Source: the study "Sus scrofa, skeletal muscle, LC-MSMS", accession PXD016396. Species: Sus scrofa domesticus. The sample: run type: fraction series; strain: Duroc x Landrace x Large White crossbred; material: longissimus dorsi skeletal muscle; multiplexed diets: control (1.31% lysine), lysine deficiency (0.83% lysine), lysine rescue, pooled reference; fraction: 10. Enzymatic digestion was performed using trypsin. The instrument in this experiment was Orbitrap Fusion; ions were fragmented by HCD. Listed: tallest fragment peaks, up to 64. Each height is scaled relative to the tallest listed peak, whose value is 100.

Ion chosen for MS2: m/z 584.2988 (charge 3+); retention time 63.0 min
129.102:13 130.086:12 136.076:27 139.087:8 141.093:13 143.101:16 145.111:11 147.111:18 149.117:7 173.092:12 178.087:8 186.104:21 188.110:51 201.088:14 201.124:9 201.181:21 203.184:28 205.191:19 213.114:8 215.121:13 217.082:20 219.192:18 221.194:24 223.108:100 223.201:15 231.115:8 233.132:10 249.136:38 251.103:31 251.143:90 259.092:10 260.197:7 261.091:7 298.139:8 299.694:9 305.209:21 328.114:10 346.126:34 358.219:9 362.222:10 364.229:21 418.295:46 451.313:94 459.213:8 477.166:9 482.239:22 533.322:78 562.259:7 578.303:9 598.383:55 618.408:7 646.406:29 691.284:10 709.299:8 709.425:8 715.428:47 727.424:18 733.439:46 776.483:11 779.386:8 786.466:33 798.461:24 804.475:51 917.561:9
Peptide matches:
1. SYLSEEMIAEFK[iTRAQ8plex], almost certain
PTMs: an iTRAQ 8-plex tag on K12 | Elemental formula: C72[13C]7H123N16[15N]O25S | Matched intensity: 28% | Backbone bonds with an ion: 6 of 11
Ions assigned:
m/z 136.076: Imm-Y
m/z 223.108: a2
m/z 251.103: b2
m/z 299.694: y2(2+)
m/z 305.209: whole tag
m/z 451.313: y1
m/z 477.166: internal SEEM
m/z 598.383: y2
m/z 691.284: b6-18
m/z 709.299: b6
m/z 727.424: y3
m/z 798.461: y4